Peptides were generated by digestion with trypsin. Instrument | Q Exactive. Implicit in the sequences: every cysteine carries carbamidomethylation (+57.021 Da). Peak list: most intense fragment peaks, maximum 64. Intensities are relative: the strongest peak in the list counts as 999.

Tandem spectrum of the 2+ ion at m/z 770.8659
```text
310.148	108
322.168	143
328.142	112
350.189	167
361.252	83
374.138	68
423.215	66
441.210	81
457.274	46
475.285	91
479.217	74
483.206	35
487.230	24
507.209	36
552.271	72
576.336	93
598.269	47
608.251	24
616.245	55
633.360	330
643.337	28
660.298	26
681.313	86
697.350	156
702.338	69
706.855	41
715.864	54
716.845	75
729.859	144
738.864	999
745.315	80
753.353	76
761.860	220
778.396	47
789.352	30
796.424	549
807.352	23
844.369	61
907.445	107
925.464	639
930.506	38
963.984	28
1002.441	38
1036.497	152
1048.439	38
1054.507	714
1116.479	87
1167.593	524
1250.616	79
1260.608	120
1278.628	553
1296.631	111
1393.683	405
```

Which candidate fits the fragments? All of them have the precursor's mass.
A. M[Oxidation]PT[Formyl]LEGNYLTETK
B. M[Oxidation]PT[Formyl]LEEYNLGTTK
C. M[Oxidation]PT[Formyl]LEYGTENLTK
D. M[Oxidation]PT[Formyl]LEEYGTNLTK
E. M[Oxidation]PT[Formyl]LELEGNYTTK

Answer: D

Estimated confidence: 90%
Interpreted peaks: 374.14 [b3+], 457.27 [y4-H2O+], 475.29 [y4+], 487.23 [b4+], 552.27 [b5-CH4SO+], 576.34 [y5+], 598.27 [PT[Formyl]LEE internal], 633.36 [y6+], 681.31 [b6-CH4SO+], 697.35 [y12++], 738.86 [precursor-CH4SO++], 745.32 [b6+], 761.86 [precursor-H2O++], 796.42 [y7+], 844.37 [b7-CH4SO+], 907.45 [y8-H2O+], 925.46 [y8+], 1002.44 [b9-CH4SO+], 1036.50 [y9-H2O+], 1048.44 [b9-H2O+], 1054.51 [y9+], 1167.59 [y10+], 1278.63 [y11-H2O+], 1296.63 [y11+], 1393.68 [y12+]